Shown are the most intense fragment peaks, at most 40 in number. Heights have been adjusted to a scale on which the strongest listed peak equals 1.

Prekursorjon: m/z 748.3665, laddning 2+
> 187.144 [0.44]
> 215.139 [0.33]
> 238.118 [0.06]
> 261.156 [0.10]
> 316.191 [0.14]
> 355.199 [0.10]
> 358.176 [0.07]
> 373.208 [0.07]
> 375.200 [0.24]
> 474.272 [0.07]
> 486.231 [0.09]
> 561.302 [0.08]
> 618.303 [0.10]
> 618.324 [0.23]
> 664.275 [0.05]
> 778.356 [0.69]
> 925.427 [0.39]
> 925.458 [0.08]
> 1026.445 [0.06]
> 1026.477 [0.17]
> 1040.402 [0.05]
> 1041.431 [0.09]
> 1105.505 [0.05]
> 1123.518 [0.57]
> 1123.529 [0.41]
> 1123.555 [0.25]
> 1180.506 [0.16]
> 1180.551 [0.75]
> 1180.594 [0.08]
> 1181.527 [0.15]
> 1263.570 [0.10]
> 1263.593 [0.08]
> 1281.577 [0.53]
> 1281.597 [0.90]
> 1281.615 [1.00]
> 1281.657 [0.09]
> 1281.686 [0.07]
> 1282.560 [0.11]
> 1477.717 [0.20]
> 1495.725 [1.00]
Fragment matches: {"187.14": "a(2)", "215.14": "b(2)", "261.16": "y(2)", "316.19": "b(3)", "355.20": "b(4)-H2O", "358.18": "y(3)-NH3", "373.21": "b(4)", "375.20": "y(3)", "474.27": "y(4)", "561.30": "y(5)", "618.32": "y(6)", "778.36": "y(7)", "925.43": "y(8)", "1026.48": "y(9)", "1105.51": "y(10)-H2O", "1123.52": "y(10)", "1180.55": "y(11)", "1263.57": "y(12)-H2O", "1281.60": "y(12)", "1495.73": "p"}
Rank 1: TITGPTFC[Carbamidomethyl]GSVNNK, 0.99
Molecular formula: C63H102N18O22S
Theoretical neutral mass: 1494.7137 Da
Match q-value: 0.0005

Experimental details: Sampled organism(s): Strongyloides stercoralis. The sample: material: infective third-stage larvae (iL3); time: 3 days agar plate culture; extract: RapiGest SF in TEAB lysate, tryptic digest. Enzymatic digestion was performed using trypsin. What were the spectra measured on? TripleTOF 5600.